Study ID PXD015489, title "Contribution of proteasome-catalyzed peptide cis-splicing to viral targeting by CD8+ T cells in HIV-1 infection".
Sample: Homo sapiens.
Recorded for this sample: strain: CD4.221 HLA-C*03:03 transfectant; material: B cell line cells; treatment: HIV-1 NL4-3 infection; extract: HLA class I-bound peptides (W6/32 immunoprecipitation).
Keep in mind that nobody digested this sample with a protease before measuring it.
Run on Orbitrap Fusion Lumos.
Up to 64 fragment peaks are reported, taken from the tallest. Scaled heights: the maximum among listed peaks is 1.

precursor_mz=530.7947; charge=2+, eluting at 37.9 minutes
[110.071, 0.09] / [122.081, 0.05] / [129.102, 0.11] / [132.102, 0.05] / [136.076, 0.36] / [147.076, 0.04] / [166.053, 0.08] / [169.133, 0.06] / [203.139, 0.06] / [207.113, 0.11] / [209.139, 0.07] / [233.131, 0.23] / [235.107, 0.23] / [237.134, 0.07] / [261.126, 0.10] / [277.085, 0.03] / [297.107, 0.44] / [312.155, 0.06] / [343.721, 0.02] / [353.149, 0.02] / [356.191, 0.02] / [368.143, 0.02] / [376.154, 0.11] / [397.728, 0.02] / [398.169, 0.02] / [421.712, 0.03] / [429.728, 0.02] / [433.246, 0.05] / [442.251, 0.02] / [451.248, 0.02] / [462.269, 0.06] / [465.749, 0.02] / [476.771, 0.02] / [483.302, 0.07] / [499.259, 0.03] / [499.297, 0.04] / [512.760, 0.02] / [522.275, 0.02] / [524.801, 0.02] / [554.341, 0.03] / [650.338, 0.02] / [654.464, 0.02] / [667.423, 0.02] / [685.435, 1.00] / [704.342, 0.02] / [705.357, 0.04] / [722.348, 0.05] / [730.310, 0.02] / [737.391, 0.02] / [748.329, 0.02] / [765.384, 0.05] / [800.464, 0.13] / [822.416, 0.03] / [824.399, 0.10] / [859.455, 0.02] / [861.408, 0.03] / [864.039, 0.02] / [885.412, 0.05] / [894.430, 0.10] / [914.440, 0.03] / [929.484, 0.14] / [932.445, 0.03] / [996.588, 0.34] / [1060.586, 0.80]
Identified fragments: 132.10: y1, 203.14: y2, 685.44: y6, 800.46: y7, 261.13: b2, 376.15: b3, 429.73: b7^2+, 929.48: b8, 667.42: y6-H2O, 312.16: b3-CH4SO, 233.13: a2, 522.28: prec-NH3^2+, 1060.59: prec, 483.30: internal PRTK, 554.34: internal PRTKA
Best hit: M[+15.9949]IDPRTKAL (prob. 0.95)
Chemical formula: C45H81N13O14S
Theoretical neutral mass: 1059.5747 Da
Bond coverage: 4 of 8
Protein match: WD repeat-containing protein 75 (WDR75, Q8IWA0)
Location: 341-349
Organism: Homo sapiens
Observed mass: 1059.575 Da
Order taken from the database: M1-I2, P4-K7